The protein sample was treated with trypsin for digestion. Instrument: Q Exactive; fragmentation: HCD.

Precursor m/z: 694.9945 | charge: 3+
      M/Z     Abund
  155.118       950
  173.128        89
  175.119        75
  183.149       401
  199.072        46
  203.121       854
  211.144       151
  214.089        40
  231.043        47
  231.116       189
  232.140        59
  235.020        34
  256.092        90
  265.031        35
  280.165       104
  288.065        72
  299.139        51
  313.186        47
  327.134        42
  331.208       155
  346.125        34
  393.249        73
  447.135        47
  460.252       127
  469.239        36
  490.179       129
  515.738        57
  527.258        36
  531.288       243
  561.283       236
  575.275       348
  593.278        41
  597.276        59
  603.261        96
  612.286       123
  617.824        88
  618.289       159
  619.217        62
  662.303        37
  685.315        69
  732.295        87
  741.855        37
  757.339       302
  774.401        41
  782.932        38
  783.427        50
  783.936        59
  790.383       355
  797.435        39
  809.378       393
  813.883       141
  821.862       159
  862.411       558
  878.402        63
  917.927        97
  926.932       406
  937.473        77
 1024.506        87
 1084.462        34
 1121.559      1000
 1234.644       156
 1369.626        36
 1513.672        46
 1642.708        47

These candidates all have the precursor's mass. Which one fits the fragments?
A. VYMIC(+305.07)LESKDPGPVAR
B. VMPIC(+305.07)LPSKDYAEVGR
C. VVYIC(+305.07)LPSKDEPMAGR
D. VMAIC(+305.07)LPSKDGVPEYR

Option: B; peptide: VMPIC(+305.07)LPSKDYAEVGR. The counts of b and y ions that match are 1 for A, 18 for B, 2 for C and 3 for D.

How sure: 90%
Ions assigned: {"175.119": "y1", "183.149": "int(PI-28)", "203.121": "a2", "211.144": "int(PI)", "231.116": "b2", "232.140": "y2", "313.186": "int(PSK)", "331.208": "y3", "460.252": "y4", "469.239": "y8^2+", "531.288": "y5", "561.283": "y10^2+", "617.824": "y11^2+", "618.289": "y14^3+", "619.217": "int(PIC(+305.07))", "809.378": "y7", "821.862": "y12^2+", "878.402": "y13^2+", "917.927": "y14-18^2+", "926.932": "y14^2+", "937.473": "y8", "1024.506": "y9", "1121.559": "y10", "1234.644": "y11", "1642.708": "y12"}